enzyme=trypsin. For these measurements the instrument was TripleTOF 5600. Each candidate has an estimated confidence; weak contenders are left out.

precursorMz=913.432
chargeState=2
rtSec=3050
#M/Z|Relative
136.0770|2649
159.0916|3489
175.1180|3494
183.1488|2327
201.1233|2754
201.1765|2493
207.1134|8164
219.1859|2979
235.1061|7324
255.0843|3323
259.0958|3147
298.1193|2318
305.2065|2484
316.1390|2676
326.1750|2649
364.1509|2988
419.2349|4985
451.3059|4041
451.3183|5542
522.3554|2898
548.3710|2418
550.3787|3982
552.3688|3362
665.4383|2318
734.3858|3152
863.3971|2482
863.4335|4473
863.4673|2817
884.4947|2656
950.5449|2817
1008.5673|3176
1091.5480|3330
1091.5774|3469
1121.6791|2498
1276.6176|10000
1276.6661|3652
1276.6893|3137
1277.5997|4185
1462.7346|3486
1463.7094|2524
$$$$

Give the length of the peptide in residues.
A total of 15 residues.

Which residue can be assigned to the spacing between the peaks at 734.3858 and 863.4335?
Gap 129.0477: glutamate (E), residue mass 129.0426.

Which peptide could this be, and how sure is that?
1. SFEWGQDIESLDMLR [probable, 90%]

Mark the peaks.
159.0916 is W immonium, 175.1180 is y1, 207.1134 is a2, 235.1061 is b2, 364.1509 is b3, 734.3858 is y6, 863.4335 is y7, 1091.5480 is y9, 1276.6176 is y11

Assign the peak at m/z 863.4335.
The peak at m/z 863.4335 is y7: the last 7 residues (ESLDMLR), charge 1+.